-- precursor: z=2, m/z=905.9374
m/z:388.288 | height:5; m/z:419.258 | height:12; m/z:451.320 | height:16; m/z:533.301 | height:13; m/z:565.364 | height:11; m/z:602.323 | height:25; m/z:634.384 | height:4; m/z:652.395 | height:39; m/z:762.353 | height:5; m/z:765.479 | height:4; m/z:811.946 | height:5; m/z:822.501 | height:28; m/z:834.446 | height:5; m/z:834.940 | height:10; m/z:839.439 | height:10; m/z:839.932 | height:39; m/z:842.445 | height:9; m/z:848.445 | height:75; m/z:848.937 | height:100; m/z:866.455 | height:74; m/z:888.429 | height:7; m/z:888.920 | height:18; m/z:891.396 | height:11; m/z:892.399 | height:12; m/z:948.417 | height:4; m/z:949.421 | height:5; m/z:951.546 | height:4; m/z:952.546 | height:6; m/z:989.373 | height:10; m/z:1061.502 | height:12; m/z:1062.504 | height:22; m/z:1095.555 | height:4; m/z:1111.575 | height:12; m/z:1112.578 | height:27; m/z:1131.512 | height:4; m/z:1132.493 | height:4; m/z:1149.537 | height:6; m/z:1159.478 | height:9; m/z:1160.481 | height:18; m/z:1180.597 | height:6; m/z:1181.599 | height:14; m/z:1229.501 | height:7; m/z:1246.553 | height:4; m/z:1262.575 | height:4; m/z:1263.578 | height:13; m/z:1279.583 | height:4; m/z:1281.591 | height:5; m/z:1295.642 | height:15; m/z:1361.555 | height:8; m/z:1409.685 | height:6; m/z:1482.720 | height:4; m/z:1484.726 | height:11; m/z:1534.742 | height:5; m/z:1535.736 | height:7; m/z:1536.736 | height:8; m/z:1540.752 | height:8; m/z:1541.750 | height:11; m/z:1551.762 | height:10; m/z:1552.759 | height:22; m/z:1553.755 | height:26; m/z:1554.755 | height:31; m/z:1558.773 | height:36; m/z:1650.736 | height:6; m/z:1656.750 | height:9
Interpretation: [TMTpro]-NNS[Phospho]C[Carbamidomethyl]EGISNK[TMTpro] [99%]
Mods: a TMTpro tag on the N-terminus, phosphorylation on S3, carbamidomethylation on C4 and a TMTpro tag on K10
Formula: C58[13C]14H122N17[15N]4O28PS
Monoisotopic mass: 1809.8578 Da
Precursor error: +1.4 ppm
Bond coverage: 9 of 9
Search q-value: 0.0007
From protein: SWIB/MDM2 domain-containing protein (PF3D7_0611400, C6KSV9)
Residues: 702-711
Organism: Plasmodium falciparum
Stretches of unproven order: none
Fragment assignments:
m/z:388.288 | height:5 | ion:n/a; m/z:419.258 | height:12 | ion:b1; m/z:451.320 | height:16 | ion:y1; m/z:533.301 | height:13 | ion:b2; m/z:565.364 | height:11 | ion:y2; m/z:602.323 | height:25 | ion:b3-H3PO4; m/z:634.384 | height:4 | ion:y3-H2O; m/z:652.395 | height:39 | ion:y3; m/z:762.353 | height:5 | ion:b4-H3PO4; m/z:765.479 | height:4 | ion:y4; m/z:811.946 | height:5 | ion:n/a; m/z:822.501 | height:28 | ion:y5; m/z:834.446 | height:5 | ion:n/a; m/z:834.940 | height:10 | ion:n/a; m/z:839.439 | height:10 | ion:n/a; m/z:839.932 | height:39 | ion:n/a; m/z:842.445 | height:9 | ion:n/a; m/z:848.445 | height:75 | ion:n/a; m/z:848.937 | height:100 | ion:n/a; m/z:866.455 | height:74 | ion:n/a; m/z:888.429 | height:7 | ion:n/a; m/z:888.920 | height:18 | ion:n/a; m/z:891.396 | height:11 | ion:b5-H3PO4; m/z:892.399 | height:12 | ion:n/a; m/z:948.417 | height:4 | ion:b6-H3PO4; m/z:949.421 | height:5 | ion:b6-H3PO4 iso1; m/z:951.546 | height:4 | ion:y6; m/z:952.546 | height:6 | ion:n/a; m/z:989.373 | height:10 | ion:b5; m/z:1061.502 | height:12 | ion:b7-H3PO4; m/z:1062.504 | height:22 | ion:n/a; m/z:1095.555 | height:4 | ion:n/a; m/z:1111.575 | height:12 | ion:y7; m/z:1112.578 | height:27 | ion:n/a; m/z:1131.512 | height:4 | ion:n/a; m/z:1132.493 | height:4 | ion:n/a; m/z:1149.537 | height:6 | ion:n/a; m/z:1159.478 | height:9 | ion:b7; m/z:1160.481 | height:18 | ion:n/a; m/z:1180.597 | height:6 | ion:y8-H3PO4; m/z:1181.599 | height:14 | ion:n/a; m/z:1229.501 | height:7 | ion:n/a; m/z:1246.553 | height:4 | ion:n/a; m/z:1262.575 | height:4 | ion:b9-H3PO4; m/z:1263.578 | height:13 | ion:n/a; m/z:1279.583 | height:4 | ion:n/a; m/z:1281.591 | height:5 | ion:n/a; m/z:1295.642 | height:15 | ion:n/a; m/z:1361.555 | height:8 | ion:n/a; m/z:1409.685 | height:6 | ion:n/a; m/z:1482.720 | height:4 | ion:n/a; m/z:1484.726 | height:11 | ion:n/a; m/z:1534.742 | height:5 | ion:n/a; m/z:1535.736 | height:7 | ion:n/a; m/z:1536.736 | height:8 | ion:n/a; m/z:1540.752 | height:8 | ion:n/a; m/z:1541.750 | height:11 | ion:n/a; m/z:1551.762 | height:10 | ion:n/a; m/z:1552.759 | height:22 | ion:n/a; m/z:1553.755 | height:26 | ion:n/a; m/z:1554.755 | height:31 | ion:n/a; m/z:1558.773 | height:36 | ion:n/a; m/z:1650.736 | height:6 | ion:n/a; m/z:1656.750 | height:9 | ion:n/a

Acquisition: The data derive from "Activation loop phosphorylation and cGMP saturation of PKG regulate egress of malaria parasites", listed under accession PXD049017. The biological source of the sample is Plasmodium falciparum 3D7. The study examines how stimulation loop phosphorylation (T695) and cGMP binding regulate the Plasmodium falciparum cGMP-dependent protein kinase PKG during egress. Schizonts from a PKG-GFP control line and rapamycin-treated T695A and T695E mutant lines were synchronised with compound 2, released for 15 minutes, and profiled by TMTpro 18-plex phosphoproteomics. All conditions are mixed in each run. Conditions of this sample: strain: 3D7; material: schizonts; treatment: compound 2 for 2 h then washout for 15 min; extract: phosphopeptides (SMOAC TiO2 and Fe-NTA), high pH reversed-phase fraction; tmt mix: PKG-GFP control, pkg T695A and pkg T695E lines (rapamycin treated), 3 biological x 2 technical replicates; fraction: 4. Proteins were digested with trypsin. Peptides were fragmented with CID and the spectra were recorded on Orbitrap Eclipse.